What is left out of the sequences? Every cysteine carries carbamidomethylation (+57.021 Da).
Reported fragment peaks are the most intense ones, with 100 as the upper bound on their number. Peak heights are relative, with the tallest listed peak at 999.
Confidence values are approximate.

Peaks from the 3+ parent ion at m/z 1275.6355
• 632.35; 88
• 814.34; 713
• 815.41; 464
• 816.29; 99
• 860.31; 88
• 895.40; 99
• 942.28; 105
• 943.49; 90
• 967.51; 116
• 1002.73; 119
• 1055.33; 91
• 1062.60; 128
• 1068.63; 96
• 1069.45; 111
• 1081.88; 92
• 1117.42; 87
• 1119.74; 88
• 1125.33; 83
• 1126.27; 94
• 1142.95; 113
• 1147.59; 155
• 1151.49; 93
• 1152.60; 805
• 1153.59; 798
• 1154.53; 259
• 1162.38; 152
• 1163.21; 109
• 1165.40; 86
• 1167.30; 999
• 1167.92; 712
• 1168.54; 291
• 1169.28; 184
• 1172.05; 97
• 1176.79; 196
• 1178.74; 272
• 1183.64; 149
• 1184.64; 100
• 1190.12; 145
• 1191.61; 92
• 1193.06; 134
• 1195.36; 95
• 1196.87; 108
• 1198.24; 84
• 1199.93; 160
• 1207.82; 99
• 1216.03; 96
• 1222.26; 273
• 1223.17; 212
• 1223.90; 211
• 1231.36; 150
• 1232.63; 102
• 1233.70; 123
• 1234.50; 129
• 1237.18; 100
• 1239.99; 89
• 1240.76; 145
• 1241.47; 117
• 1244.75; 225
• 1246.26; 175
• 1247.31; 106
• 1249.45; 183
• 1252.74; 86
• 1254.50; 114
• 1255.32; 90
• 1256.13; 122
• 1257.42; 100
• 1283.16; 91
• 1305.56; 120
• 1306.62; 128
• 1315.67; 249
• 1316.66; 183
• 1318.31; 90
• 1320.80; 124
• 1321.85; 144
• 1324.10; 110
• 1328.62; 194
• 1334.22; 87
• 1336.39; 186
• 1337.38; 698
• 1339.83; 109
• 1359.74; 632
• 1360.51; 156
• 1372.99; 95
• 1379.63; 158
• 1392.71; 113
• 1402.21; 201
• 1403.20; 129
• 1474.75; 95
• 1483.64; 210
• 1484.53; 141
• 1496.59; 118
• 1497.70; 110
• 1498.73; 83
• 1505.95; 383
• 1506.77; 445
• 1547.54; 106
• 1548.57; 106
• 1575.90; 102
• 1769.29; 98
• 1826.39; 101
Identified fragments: 1474.75 y13, 1575.90 y14 +T, 1062.60 y18^2, 1216.03 y20^2 +FC, 1321.85 y22^2 +PN, 1483.64 y25^2 +PLN, 632.35 b5, 1183.64 b10, 1505.95 b25^2, 1769.29 b30^2, 1167.30 b19-H2O^2, 1184.64 b10 M+1
Candidates:
  QVYQIVKPLNPNFCFLQCTSAYPLQPEDAN[+0.9840]LR (tentative, 55%)
  QVYQIVKPLNPNFCFLQCTSAYPLQ[+0.9840]PEDANLR (speculative, 15%)
  QVYQIVKPLNPNFCFLQ[+0.9840]CTSAYPLQPEDANLR (speculative, 5%)
The doubt is over which residue is modified.
Measured neutral mass: 3823.885 Da

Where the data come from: Digested with trypsin. MS/MS fragmentation: CID. Fragment tolerance: 0.5 m/z.